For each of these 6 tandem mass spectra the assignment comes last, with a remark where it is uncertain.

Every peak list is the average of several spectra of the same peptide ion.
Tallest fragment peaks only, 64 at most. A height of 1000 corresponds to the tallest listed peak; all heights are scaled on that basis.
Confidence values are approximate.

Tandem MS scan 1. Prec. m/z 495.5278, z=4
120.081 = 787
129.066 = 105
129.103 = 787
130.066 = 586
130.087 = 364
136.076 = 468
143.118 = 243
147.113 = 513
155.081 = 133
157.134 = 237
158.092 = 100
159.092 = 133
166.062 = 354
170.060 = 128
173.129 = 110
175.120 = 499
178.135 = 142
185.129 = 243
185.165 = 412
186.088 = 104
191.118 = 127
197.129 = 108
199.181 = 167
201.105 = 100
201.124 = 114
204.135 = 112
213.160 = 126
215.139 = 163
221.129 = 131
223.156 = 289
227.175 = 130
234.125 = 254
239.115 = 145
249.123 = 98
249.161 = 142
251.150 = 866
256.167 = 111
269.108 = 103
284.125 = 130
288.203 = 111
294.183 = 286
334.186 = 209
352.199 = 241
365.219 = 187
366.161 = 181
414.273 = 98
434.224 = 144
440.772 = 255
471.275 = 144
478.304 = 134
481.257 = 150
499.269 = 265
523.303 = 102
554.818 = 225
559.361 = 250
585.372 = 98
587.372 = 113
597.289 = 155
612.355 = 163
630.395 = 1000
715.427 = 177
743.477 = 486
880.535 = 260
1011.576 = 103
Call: IHTFIATSPMHIATK[Acetyl]LR, probability 99%
Formula: C90H147N25O23S | Backbone bonds with an ion: 12 of 16
Peak assignments: [(120.081, "immonium F"), (143.118, "immonium K(ac)"), (157.134, "int IA-CO"), (158.092, "y1-NH3"), (175.120, "y1"), (185.129, "int IA"), (221.129, "int TF-CO"), (223.156, "a2"), (239.115, "int HT"), (249.123, "int TF"), (251.150, "b2"), (269.108, "int MH"), (288.203, "y2"), (294.183, "y7+++"), (334.186, "b3-H2O"), (352.199, "b3"), (366.161, "int PMH"), (440.772, "y7++"), (471.275, "a4"), (481.257, "b4-H2O"), (499.269, "b4"), (554.818, "y9++"), (559.361, "y4"), (612.355, "b5"), (630.395, "y5"), (743.477, "y6"), (880.535, "y7"), (1011.576, "y8")]

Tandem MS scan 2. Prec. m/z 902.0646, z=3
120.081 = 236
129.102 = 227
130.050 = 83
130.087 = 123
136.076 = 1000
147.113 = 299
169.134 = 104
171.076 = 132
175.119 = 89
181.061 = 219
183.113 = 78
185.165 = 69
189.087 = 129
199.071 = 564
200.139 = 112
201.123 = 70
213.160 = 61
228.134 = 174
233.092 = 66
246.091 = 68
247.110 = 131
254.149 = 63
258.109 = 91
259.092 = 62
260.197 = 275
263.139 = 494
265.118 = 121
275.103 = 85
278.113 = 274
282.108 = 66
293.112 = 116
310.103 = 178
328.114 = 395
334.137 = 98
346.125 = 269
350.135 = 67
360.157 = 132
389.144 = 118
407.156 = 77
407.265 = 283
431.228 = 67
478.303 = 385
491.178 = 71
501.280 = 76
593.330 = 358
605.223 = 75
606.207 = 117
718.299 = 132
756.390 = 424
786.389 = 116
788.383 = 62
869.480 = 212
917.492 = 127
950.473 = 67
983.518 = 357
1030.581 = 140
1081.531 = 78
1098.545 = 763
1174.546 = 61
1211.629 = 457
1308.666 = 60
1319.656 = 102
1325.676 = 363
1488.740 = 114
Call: MDEM[Oxidation]GYKESEYNLDNLYDAFLK, probability 75%; or M[Oxidation]DEMGYKESEYNLDNLYDAFLK, probability 25%
The peaks do not settle the modification site.
Peak assignments (best match): [(120.081, "immonium F"), (129.102, "y1-H2O"), (130.087, "y1-NH3"), (136.076, "immonium Y"), (147.113, "y1"), (200.139, "int NL-CO"), (228.134, "int NL"), (260.197, "y2"), (265.118, "int EY-CO"), (275.103, "int EY-H2O"), (278.113, "int YN"), (293.112, "int EY"), (328.114, "int ESE-H2O"), (334.137, "int DAF"), (346.125, "int ESE"), (350.135, "int YDA"), (389.144, "int EYN-H2O"), (407.156, "int EYN"), (407.265, "y3"), (478.303, "y4"), (593.330, "y5"), (756.390, "y6"), (869.480, "y7"), (983.518, "y8"), (1098.545, "y9"), (1211.629, "y10"), (1325.676, "y11"), (1488.740, "y12")]

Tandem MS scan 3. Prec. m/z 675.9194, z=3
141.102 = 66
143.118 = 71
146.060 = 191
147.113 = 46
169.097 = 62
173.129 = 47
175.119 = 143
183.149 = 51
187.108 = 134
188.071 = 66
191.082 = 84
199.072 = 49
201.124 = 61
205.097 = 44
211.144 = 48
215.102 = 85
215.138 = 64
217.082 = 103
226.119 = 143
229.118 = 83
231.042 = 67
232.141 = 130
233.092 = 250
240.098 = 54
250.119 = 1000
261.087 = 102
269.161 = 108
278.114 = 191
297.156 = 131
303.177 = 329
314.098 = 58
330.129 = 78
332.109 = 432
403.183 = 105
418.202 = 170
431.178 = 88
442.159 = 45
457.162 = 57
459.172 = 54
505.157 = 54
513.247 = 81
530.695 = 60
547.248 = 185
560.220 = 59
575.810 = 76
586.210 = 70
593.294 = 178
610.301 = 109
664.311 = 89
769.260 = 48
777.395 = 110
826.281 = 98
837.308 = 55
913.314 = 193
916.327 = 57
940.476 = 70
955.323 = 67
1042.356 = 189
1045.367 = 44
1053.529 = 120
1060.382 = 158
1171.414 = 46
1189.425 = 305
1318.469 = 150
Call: NYTDDVEFSC[Glutathione]EDAGR, probability 99%
Formula: C80H116N22O36S2 | Backbone bonds with an ion: 10 of 14
Peak assignments: [(175.119, "y1"), (187.108, "int DV-CO"), (199.072, "int TD-H2O"), (201.124, "int VE-CO"), (215.102, "int DV"), (217.082, "int TD"), (229.118, "int VE"), (232.141, "y2"), (250.119, "a2"), (261.087, "b2-NH3"), (278.114, "b2"), (303.177, "y3"), (314.098, "int TDD-H2O"), (330.129, "int DDV"), (332.109, "int TDD"), (418.202, "y4"), (431.178, "int TDDV"), (459.172, "int DDVE"), (547.248, "y5"), (586.210, "y8-H2O++"), (955.323, "y6"), (1042.356, "y7"), (1171.414, "y8-H2O"), (1189.425, "y8"), (1318.469, "y9")]

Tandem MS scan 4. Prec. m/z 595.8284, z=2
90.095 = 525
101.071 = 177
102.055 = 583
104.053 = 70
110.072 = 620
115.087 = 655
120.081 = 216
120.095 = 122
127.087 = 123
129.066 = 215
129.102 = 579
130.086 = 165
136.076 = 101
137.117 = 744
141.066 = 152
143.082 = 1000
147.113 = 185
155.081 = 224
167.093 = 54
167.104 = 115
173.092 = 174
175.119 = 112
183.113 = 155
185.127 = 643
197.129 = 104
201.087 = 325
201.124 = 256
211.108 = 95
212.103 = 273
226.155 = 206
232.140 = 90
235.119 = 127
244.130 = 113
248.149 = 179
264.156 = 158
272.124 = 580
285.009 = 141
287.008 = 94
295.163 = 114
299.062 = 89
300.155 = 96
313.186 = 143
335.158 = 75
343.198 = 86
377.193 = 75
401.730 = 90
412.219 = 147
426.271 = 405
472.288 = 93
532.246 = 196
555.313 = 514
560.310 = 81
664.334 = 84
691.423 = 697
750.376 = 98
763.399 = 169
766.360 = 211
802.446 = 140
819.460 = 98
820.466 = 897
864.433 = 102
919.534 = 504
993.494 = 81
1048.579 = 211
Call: AAEVEK[Label:13C(6)15N(2)]ELQR[Label:13C(6)15N(4)], probability 99%
Formula: C37[13C]12H85N9[15N]6O18 | Backbone bonds with an ion: 9 of 9
Peak assignments: [(101.071, "immonium Q"), (102.055, "immonium E"), (115.087, "a2"), (143.082, "b2"), (173.092, "int AE-CO"), (185.127, "y1"), (201.087, "int AE"), (244.130, "a3"), (272.124, "b3"), (300.155, "int AEV"), (313.186, "y2"), (401.730, "y6-H2O++"), (426.271, "y3"), (555.313, "y4"), (560.310, "y9++"), (691.423, "y5"), (820.466, "y6"), (919.534, "y7"), (1048.579, "y8")]

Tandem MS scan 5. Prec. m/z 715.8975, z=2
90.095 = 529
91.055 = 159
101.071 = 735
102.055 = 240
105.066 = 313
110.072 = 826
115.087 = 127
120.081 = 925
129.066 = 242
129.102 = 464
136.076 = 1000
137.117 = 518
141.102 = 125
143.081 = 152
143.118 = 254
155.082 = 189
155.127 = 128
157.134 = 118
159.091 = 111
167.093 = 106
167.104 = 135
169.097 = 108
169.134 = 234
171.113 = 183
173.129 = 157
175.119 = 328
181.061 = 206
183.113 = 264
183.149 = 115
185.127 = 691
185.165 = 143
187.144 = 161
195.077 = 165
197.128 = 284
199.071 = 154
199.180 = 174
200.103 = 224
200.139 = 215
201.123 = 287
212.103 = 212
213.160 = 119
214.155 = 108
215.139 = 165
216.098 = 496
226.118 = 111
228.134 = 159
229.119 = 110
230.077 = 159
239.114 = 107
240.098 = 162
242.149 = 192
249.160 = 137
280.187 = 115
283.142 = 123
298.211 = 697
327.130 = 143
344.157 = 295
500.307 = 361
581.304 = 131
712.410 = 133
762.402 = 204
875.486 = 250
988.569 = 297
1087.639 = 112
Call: SQQVIIFDTTLR[Label:13C(6)15N(4)], probability 99%
Formula: C57[13C]6H105N13[15N]4O20 | Backbone bonds with an ion: 8 of 11
Peak assignments: [(101.071, "immonium Q"), (120.081, "immonium F"), (185.127, "y1"), (199.071, "b2-NH3"), (216.098, "b2"), (298.211, "y2"), (327.130, "b3-NH3"), (344.157, "b3"), (500.307, "y4"), (762.402, "y6"), (875.486, "y7"), (988.569, "y8"), (1087.639, "y9")]

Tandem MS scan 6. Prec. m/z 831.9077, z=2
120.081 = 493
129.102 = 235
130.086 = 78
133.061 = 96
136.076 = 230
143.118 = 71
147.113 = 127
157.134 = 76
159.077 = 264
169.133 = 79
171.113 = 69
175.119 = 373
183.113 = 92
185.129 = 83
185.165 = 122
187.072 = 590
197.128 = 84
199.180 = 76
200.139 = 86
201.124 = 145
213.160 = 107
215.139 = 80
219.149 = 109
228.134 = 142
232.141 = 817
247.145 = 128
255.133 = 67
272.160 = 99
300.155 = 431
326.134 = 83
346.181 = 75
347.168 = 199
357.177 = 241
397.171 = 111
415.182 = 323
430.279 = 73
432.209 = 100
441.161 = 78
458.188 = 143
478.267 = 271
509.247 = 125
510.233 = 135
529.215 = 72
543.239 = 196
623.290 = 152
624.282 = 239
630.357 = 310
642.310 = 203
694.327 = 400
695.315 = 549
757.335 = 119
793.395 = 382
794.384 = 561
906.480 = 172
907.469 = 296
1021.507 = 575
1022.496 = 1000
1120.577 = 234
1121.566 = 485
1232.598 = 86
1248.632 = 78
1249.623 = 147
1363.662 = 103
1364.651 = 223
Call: [Carboxymethyl]-DALGQVDIVANYNGR, probability 99%
Formula: C70H111N21O26 | Backbone bonds with an ion: 11 of 14
Peak assignments: [(136.076, "immonium Y"), (143.118, "int LG-CO"), (157.134, "int AL-CO"), (171.113, "int LG"), (175.119, "y1"), (185.129, "int AL"), (185.165, "int IV-CO"), (200.139, "int QV-CO"), (213.160, "int IV"), (228.134, "int QV"), (232.141, "y2"), (346.181, "y3"), (397.171, "b4-H2O"), (415.182, "b4"), (509.247, "y4"), (543.239, "b5"), (623.290, "y5"), (642.310, "b6"), (694.327, "y6"), (757.335, "b7"), (793.395, "y7"), (906.480, "y8"), (1021.507, "y9"), (1120.577, "y10"), (1248.632, "y11")]

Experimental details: In terms of species, the sample is from Escherichia coli. Precursors were fragmented using HCD.